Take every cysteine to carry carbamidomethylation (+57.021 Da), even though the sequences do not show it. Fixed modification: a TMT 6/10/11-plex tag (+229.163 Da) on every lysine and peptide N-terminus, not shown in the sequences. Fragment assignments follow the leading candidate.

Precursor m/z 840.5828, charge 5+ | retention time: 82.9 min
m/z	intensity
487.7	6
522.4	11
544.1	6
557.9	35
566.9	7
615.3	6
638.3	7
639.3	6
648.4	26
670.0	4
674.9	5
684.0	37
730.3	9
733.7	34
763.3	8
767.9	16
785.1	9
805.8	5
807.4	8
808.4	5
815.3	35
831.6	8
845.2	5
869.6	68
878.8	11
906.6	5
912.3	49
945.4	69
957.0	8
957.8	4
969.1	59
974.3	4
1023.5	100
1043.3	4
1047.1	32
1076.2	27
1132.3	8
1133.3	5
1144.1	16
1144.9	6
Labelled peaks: 670.0 = y_12^2 | 785.1 = y_14^2 | 1144.1 = y_20^2 | 815.3 = y_21^3 | 869.6 = y_22^3 | 912.3 = y_23^3 | 945.4 = y_24^3 | 969.1 = y_25^3 | 1023.5 = y_26^3 | 1047.1 = y_27^3 | 1076.2 = y_28^3 | 615.3 = b_4 | 730.3 = b_5 | 974.3 = b_7 | 1132.3 = b_9 | 648.4 = b_10^2 | 684.0 = b_11^2 | 878.8 = b_14^2 | 957.0 = b_15^2 | 1133.3 = b_9+i
Rank 1: AQDADDESAYAVQYRPEAEEYTEQAEAEHVEAAQR
Probability: 90%
Mods: only the fixed ones; Monoisotopic mass: 4197.8838 Da; Precursor error: -1.5 ppm; Share of listed intensity explained: 75%; Backbone bonds with an ion: 13 of 34; Protein match: Amyloid-beta A4 precursor protein-binding family A member 1 (Apba1, B2RUJ5); Residues: 113-147; Residues whose order the peaks leave open: A1-A4, D6-E7, P16-Y21, T22-E23, Q24-R35

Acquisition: Sampled organism(s): Mus musculus. Digest: trypsin. Fragmentation by CID. Fragment m/z values are accurate only to about 0.5.